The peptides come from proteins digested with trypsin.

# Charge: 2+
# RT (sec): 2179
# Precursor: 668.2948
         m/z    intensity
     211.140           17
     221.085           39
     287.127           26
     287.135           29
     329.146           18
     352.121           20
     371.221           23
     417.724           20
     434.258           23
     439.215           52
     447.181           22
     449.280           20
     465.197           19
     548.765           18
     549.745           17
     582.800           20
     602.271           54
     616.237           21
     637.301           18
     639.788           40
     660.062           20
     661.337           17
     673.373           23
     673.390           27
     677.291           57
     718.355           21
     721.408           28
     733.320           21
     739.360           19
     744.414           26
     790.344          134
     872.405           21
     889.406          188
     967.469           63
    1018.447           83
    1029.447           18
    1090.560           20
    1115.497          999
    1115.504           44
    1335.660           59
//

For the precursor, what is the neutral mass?
That works out to 1334.575 Da: (m/z − 1.00728) × 2.

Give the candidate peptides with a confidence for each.
1. GYPEVGMYYEK (high, 99%)

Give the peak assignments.
439.215 is y_3; 447.181 is b_4; 549.745 is y_9-NH3 2+; 602.271 is y_4; 639.788 is y_10 2+; 677.291 is internal PEVGMY; 733.320 is y_5; 790.344 is y_6; 889.406 is y_7; 1018.447 is y_8; 1115.504 is y_9

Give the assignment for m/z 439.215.
The annotation at m/z 439.215 is y_3, which stands for the last 3 residues (YEK), charge 1+.

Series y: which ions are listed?
y3, y4, y5, y6, y7, y8, y9 and y10.